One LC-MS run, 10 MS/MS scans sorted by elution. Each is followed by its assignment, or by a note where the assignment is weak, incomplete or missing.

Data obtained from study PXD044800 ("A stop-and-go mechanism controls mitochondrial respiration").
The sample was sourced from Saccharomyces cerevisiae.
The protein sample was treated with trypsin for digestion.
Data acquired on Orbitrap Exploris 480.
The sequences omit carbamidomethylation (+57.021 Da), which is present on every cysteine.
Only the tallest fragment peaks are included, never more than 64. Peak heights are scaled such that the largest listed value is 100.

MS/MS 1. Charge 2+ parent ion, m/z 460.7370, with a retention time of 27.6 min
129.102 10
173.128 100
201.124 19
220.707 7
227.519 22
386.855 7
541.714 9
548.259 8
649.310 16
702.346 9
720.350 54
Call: SIATNT[+27.9949]GTK
Estimated confidence: 0.15
Other possibilities: SIATNTGT[+27.9949]K (0.15)
Observed mass: 919.459 Da
Labelled peaks for the first candidate: y1-H2O at 129.10; a2 at 173.13; b2 at 201.12; y5 at 548.26; y6 at 649.31; y7-H2O at 702.35; y7 at 720.35

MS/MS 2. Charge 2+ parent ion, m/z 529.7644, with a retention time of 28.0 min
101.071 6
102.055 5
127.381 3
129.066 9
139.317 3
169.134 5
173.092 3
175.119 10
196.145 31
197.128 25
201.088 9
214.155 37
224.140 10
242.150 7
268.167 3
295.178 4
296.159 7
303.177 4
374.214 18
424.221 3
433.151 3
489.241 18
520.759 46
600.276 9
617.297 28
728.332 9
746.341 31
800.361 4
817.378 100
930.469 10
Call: QIAQ[+0.9840]QDAQR
Estimated confidence: 0.98
Other possibilities: none
Monoisotopic mass: 1057.5152 Da
Backbone bonds with an ion: 8 of 8
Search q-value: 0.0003
Taxon: Saccharomyces cerevisiae
Observed mass: 1057.514 Da
Labelled peaks: a1 at 101.07; internal-AQ[+0.9840]-CO at 173.09; y1 at 175.12; internal-AQ[+0.9840] at 201.09; a2 at 214.16; b2-H2O at 224.14; b2 at 242.15; b3-H2O at 295.18; b3-NH3 at 296.16; y2 at 303.18; y3 at 374.21; b4-H2O at 424.22; y4 at 489.24; prec-H2O++ at 520.76; y5-NH3 at 600.28; y5 at 617.30; y6-H2O at 728.33; y6 at 746.34; y7 at 817.38; y8 at 930.47

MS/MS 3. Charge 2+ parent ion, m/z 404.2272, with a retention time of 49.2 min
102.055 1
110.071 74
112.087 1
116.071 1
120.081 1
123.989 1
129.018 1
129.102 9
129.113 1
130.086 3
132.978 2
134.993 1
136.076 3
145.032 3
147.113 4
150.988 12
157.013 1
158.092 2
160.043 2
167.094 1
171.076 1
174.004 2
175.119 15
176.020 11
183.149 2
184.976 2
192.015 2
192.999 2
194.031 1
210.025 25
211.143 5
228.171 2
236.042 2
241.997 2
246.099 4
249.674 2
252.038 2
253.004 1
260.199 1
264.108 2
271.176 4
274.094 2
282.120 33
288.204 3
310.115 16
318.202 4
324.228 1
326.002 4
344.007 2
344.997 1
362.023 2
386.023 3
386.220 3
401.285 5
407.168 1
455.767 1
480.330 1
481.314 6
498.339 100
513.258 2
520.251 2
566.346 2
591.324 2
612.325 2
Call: [+27.9949]-SGHPLLR
Estimated confidence: 0.85
Other possibilities: none
Monoisotopic mass: 806.4399 Da
Backbone bonds with an ion: 5 of 6
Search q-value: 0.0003
Taxon: Saccharomyces cerevisiae
Observed mass: 806.440 Da
Labelled peaks: immonium H at 110.07; immonium R-NH3 at 112.09; immonium R at 129.11; y1-NH3 at 158.09; y1 at 175.12; internal-PL-CO at 183.15; internal-PL at 211.14; y4++ at 249.67; y2-NH3 at 271.18; a3 at 282.12; y2 at 288.20; b3 at 310.12; y5++ at 318.20; internal-PLL at 324.23; y3 at 401.29; b4 at 407.17; y4-H2O at 480.33; y4-NH3 at 481.31; y4 at 498.34; b5 at 520.25

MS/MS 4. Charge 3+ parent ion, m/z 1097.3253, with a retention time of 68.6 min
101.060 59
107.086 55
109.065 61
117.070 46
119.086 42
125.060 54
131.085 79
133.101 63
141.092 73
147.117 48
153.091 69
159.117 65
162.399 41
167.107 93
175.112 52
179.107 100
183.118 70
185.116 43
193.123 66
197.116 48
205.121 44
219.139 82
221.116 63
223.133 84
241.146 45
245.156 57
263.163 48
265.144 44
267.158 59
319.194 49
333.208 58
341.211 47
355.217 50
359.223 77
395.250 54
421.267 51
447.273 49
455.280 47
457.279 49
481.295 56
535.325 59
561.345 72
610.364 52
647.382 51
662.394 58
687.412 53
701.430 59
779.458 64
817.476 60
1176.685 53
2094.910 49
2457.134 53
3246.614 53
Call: NIIIIVGWILVAILLQRINSNDAIKDAATK isolated at M+1
Estimated confidence: 0.55
Other possibilities: none
Observed mass: 3288.954 Da (M+1 peak)
Labelled peaks: y3 at 319.19; y8 at 817.48

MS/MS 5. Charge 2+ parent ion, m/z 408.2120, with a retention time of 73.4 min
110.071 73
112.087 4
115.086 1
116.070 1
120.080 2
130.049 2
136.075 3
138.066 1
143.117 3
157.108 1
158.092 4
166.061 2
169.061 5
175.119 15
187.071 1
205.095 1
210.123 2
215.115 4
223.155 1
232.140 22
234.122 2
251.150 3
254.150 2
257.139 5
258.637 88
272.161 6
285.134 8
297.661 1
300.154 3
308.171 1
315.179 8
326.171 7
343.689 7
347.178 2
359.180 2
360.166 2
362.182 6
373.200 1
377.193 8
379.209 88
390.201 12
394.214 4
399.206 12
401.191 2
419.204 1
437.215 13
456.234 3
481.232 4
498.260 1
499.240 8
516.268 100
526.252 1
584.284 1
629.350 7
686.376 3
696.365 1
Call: [+27.9949]-TGLHFGR
Estimated confidence: 0.90
Other possibilities: none
Monoisotopic mass: 814.4086 Da
Backbone bonds with an ion: 6 of 6
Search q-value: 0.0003
Taxon: Saccharomyces cerevisiae
Observed mass: 814.409 Da
Labelled peaks: immonium H at 110.07; immonium R-NH3 at 112.09; immonium F at 120.08; b1 at 130.05; y1-H2O at 157.11; y1-NH3 at 158.09; b2-H2O at 169.06; y1 at 175.12; b2 at 187.07; internal-FG at 205.10; y2-NH3 at 215.12; internal-LH-CO at 223.16; y2 at 232.14; internal-LH at 251.15; internal-HF-CO at 257.14; y4++ at 258.64; a3 at 272.16; internal-HF at 285.13; b3 at 300.15; internal-GLH at 308.17; y5++ at 315.18; y6++ at 343.69; y3-NH3 at 362.18; y3 at 379.21; prec-H2O++ at 399.21; b4-H2O at 419.20; b4 at 437.22; y4-H2O at 498.26; y4-NH3 at 499.24; y4 at 516.27; b5 at 584.28; y5 at 629.35; y6 at 686.38

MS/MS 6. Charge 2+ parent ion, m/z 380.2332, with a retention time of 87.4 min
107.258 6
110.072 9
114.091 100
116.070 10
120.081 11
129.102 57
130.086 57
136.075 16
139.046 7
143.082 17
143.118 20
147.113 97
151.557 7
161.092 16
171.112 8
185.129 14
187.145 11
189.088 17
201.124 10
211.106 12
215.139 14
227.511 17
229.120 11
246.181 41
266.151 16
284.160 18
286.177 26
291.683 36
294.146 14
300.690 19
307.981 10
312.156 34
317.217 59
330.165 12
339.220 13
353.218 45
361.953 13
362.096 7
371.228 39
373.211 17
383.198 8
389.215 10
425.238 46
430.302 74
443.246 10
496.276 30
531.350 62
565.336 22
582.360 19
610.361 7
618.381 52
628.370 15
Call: [+27.9949]-ISTLAVK
Estimated confidence: 0.90
Other possibilities: none
Monoisotopic mass: 758.4538 Da
Backbone bonds with an ion: 6 of 6
Taxon: Saccharomyces cerevisiae
Observed mass: 758.452 Da
Labelled peaks: a1 at 114.09; y1-H2O at 129.10; y1-NH3 at 130.09; internal-AV-CO at 143.12; y1 at 147.11; internal-ST-CO at 161.09; internal-AV at 171.11; internal-LA at 185.13; internal-TL-CO at 187.15; internal-ST at 189.09; a2 at 201.12; b2-H2O at 211.11; internal-TL at 215.14; b2 at 229.12; y2 at 246.18; internal-TLA at 286.18; y6-H2O++ at 300.69; b3-H2O at 312.16; y3 at 317.22; b3 at 330.17; prec-H2O++ at 371.23; b4-H2O at 425.24; y4 at 430.30; b4 at 443.25; b5-H2O at 496.28; y5 at 531.35; y6 at 618.38

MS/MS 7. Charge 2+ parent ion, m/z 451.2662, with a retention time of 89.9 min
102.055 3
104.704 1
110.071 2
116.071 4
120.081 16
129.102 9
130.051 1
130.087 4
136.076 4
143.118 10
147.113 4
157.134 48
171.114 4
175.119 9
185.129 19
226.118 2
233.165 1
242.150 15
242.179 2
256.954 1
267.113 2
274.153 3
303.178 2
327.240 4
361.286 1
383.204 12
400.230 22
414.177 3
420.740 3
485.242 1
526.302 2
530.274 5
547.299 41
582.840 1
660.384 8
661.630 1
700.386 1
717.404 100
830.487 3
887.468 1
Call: ALGIFPQR
Estimated confidence: 0.99
Other possibilities: none
Monoisotopic mass: 900.5181 Da
Backbone bonds with an ion: 7 of 7
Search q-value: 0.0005
Taxon: Saccharomyces cerevisiae
Observed mass: 900.518 Da
Labelled peaks: immonium F at 120.08; internal-LG-CO at 143.12; a2 at 157.13; internal-LG at 171.11; y1 at 175.12; b2 at 185.13; internal-PQ at 226.12; b3 at 242.15; y4++ at 274.15; y2 at 303.18; y3-NH3 at 383.20; y3 at 400.23; y4-NH3 at 530.27; y4 at 547.30; y5 at 660.38; y6 at 717.40; y7 at 830.49

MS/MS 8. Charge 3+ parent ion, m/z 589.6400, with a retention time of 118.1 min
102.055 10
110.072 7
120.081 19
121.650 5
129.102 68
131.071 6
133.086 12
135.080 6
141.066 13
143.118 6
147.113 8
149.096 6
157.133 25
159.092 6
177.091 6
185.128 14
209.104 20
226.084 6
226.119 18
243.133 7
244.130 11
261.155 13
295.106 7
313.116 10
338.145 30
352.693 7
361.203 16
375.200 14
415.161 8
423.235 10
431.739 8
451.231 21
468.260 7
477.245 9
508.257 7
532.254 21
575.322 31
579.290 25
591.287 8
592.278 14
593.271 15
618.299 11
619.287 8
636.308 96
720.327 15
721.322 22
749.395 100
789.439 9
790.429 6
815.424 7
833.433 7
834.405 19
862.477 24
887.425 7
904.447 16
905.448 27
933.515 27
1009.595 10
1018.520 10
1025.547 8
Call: AHEIQGIIALEN[-17.0265]SFNK
Estimated confidence: 0.70
Other possibilities: none
Observed mass: 1765.898 Da
Labelled peaks: immonium E at 102.06; immonium H at 110.07; immonium F at 120.08; y1-H2O at 129.10; y1 at 147.11; internal-IA-CO at 157.13; internal-IA at 185.13; b2 at 209.10; b4++ at 226.12; internal-EI at 243.13; y2-NH3 at 244.13; y2 at 261.16; b3 at 338.15; b7++ at 375.20; b8-NH3++ at 423.24; b8++ at 431.74; b4 at 451.23; y4-H2O at 477.25; b5 at 579.29; y5 at 592.28; b6-H2O at 618.30; b6-NH3 at 619.29; b6 at 636.31; y6 at 721.32; b7 at 749.40; y7 at 834.41; b8 at 862.48; y8-H2O at 887.43; y8 at 905.45; b9 at 933.52; y9 at 1018.52

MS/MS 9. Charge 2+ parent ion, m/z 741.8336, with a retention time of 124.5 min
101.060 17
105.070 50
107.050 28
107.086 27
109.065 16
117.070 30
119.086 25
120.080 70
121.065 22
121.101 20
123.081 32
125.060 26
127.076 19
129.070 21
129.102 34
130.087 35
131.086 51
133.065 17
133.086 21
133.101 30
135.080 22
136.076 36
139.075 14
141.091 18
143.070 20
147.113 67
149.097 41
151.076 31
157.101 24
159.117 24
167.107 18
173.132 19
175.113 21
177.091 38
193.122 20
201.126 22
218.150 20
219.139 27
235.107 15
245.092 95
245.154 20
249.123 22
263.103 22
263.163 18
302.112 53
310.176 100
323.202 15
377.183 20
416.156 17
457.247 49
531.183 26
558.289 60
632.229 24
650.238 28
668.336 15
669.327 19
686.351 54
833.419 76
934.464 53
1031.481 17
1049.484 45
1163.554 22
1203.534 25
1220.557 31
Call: [+27.9949]-FSGNDTFQTFYK
Estimated confidence: 0.75
Other possibilities: FS[+27.9949]GNDTFQTFYK (0.10)
Taxon: Saccharomyces cerevisiae
Observed mass: 1481.653 Da
Labelled peaks for the first candidate: immonium F at 120.08; y1-H2O at 129.10; y1-NH3 at 130.09; immonium Y at 136.08; y1 at 147.11; a2 at 235.11; b2-H2O at 245.09; internal-TF at 249.12; b2 at 263.10; b3-H2O at 302.11; y2 at 310.18; internal-TFQ at 377.18; b4-H2O at 416.16; y3 at 457.25; b5-H2O at 531.18; y4 at 558.29; b6-H2O at 632.23; b6 at 650.24; y5-H2O at 668.34; y5-NH3 at 669.33; y5 at 686.35; y6 at 833.42; y7 at 934.46; y8-H2O at 1031.48; y8 at 1049.48; y9 at 1163.55; y10-NH3 at 1203.53; y10 at 1220.56

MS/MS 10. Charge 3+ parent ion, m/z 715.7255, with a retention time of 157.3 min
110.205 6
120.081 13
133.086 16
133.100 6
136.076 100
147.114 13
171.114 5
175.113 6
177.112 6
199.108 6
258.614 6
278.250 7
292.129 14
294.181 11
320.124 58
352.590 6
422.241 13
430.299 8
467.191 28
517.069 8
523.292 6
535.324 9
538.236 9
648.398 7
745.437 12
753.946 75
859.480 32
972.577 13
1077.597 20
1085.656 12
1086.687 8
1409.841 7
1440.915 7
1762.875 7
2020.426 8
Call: [+27.9949]-GAYFATPPVQLINSLDVALK
Estimated confidence: 0.85
Other possibilities: none
Monoisotopic mass: 2144.1518 Da
Backbone bonds with an ion: 11 of 19
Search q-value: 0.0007
Taxon: Saccharomyces cerevisiae
Observed mass: 2144.155 Da
Labelled peaks: immonium F at 120.08; immonium Y at 136.08; y1 at 147.11; internal-VA at 171.11; internal-TP at 199.11; a3 at 292.13; internal-PPV at 294.18; b3 at 320.12; internal-PPVQ at 422.24; y4 at 430.30; b4 at 467.19; internal-PPVQL at 535.32; b5 at 538.24; y7 at 745.44; y14++ at 753.95; y8 at 859.48; y9 at 972.58; y10 at 1085.66; y13 at 1409.84